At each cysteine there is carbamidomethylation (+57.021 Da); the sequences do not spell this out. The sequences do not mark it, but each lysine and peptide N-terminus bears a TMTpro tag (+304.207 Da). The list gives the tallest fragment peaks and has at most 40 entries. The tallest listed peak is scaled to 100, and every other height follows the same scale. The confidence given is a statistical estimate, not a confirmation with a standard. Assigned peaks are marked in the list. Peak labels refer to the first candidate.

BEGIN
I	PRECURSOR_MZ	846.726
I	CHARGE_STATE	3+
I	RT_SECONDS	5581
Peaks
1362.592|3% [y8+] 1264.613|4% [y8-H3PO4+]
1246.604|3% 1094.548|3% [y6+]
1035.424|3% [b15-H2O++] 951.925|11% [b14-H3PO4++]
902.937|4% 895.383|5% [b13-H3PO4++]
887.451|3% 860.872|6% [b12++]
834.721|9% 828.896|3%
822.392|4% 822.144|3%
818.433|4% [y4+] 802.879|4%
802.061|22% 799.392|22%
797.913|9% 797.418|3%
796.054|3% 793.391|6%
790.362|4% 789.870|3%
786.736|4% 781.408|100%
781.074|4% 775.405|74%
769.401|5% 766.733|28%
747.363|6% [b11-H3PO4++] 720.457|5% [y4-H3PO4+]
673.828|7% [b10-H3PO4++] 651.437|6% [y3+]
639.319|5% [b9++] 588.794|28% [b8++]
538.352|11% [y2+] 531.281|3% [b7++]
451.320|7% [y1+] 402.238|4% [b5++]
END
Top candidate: GLGRDEEDTS(ph)FES(ph)LSK
Assignment confidence: 95%
Calculated monoisotopic mass: 2537.1585 Da | Explained intensity: 28% | Bonds covered: 9 of 15 | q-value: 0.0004 | Organism: Mus musculus | Measured neutral mass: 2537.156 Da | Order not shown by the fragments: G1-D5, F11-E12

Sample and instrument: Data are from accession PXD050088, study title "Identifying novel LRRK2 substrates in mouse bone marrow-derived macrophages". Sample from Mus musculus. Experimental condition: material: bone marrow-derived macrophages. Proteins were cut into peptides with trypsin. Fragmentation by CID; spectra measured on Orbitrap Eclipse.